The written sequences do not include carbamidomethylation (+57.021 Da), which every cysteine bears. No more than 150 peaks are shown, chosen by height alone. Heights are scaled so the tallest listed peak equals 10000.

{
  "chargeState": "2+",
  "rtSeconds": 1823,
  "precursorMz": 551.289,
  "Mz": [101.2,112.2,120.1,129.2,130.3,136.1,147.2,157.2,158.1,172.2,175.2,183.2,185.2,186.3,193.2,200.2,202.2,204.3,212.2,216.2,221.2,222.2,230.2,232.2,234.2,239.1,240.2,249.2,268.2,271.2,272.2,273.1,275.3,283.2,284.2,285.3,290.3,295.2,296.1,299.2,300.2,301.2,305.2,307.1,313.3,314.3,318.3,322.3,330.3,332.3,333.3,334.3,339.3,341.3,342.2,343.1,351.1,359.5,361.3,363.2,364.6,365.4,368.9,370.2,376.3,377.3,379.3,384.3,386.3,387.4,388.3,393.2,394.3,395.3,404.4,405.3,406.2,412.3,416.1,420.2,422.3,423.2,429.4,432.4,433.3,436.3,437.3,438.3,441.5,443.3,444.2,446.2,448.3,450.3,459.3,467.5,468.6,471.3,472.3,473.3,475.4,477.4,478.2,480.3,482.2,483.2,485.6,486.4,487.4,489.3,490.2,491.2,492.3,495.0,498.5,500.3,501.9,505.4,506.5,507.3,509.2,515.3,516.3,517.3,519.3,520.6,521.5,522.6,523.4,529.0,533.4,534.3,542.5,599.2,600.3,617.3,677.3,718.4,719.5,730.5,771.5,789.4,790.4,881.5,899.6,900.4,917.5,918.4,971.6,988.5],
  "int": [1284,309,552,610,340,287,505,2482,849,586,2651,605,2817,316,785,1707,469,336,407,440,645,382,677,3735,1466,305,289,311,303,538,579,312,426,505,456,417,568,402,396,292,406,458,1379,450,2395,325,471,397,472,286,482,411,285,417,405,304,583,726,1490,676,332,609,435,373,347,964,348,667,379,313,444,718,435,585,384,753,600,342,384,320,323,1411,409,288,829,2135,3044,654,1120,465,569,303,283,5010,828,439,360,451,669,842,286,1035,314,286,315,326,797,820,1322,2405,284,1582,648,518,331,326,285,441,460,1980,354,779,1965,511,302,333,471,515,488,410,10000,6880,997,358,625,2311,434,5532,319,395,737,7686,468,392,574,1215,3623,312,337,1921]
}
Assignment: IAQATQQEGR
Confidence: confident, 99%
Monoisotopic mass: 1100.5574 Da
Backbone bonds with an ion: 9 of 9
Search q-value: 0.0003
Precursor neutral mass: 1100.563 Da
What each peak is: y1 = 175.2, y2 = 232.2, y3 = 361.3, y4 = 489.3, y5 = 617.3, y6 = 718.4, y7 = 789.4, y8 = 917.5, y8++ = 459.3, y9 = 988.5, b2 = 185.2, b3 = 313.3, b4 = 384.3, y4-H2O = 471.3, y4-NH3 = 472.3, y5-NH3 = 600.3, y7-H2O = 771.5, y8-NH3 = 900.4, y8-H2O++ = 450.3, b3-H2O = 295.2, a2 or y1-H2O = 157.2, p-H2O++ = 542.5, y4 iso1 = 490.2, y6 iso1 = 719.5, y7 iso1 = 790.4, y8 iso1 = 918.4

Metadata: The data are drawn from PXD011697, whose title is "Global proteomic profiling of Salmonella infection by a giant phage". Biological source: Salmonella phage SPN3US. Sample conditions: material: cells; medium: M9CA medium with glucose. Proteins were proteolysed with trypsin. Analysis was carried out on Orbitrap Fusion Lumos. Fragment tolerance: 0.5 m/z.